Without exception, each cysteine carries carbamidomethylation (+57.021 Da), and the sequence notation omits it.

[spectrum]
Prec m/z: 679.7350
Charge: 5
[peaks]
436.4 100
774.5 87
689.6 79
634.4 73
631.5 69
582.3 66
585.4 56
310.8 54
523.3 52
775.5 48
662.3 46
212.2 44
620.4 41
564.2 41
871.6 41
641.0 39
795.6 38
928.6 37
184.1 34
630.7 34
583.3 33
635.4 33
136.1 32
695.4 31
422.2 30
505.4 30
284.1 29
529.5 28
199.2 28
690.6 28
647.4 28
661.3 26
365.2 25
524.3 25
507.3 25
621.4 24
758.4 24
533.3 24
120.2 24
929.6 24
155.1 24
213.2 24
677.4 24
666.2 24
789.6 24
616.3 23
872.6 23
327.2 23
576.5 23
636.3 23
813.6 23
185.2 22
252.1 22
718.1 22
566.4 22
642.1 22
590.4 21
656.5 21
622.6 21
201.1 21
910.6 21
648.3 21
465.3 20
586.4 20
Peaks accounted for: nothing assigned
Possible identities: none found
Precursor neutral mass: 3393.639 Da

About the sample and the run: This one is from Homo sapiens. The sample: material: fresh frozen brain tissue; clinical group: normal brain. What were the spectra measured on? Orbitrap Fusion Lumos. Fragment m/z values are accurate only to about 0.5.